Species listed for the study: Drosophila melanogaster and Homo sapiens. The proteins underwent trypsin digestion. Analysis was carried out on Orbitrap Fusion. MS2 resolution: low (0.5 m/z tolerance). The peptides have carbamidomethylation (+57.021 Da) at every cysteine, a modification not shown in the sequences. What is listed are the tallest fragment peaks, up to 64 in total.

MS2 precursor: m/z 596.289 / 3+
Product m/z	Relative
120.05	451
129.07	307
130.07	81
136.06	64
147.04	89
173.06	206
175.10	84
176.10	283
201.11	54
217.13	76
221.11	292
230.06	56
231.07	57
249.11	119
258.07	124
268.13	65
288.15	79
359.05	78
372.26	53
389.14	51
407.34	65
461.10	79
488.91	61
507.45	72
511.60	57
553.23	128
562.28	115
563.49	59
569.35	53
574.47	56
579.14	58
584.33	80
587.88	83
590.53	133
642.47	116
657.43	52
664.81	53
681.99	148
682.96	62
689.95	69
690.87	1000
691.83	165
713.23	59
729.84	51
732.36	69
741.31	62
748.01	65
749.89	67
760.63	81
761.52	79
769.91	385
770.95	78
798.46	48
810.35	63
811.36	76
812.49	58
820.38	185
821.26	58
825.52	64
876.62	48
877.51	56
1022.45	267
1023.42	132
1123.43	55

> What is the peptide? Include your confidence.
FTGTPCTPDKEHQLR
Confidence: firm, 99%

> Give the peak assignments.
[(120.05, "F immonium"), (175.10, "y1"), (221.11, "a2"), (231.07, "b2-H2O"), (249.11, "b2"), (288.15, "y2"), (389.14, "b4-H2O"), (553.23, "y4"), (562.28, "y9^2"), (590.53, "prec-H2O^3"), (642.47, "y10^2"), (681.99, "y11-H2O^2"), (690.87, "y11^2"), (769.91, "y13^2"), (810.35, "y6"), (811.36, "y14-H2O^2"), (820.38, "y14^2"), (1022.45, "y8"), (1023.42, "y8 iso1"), (1123.43, "y9")]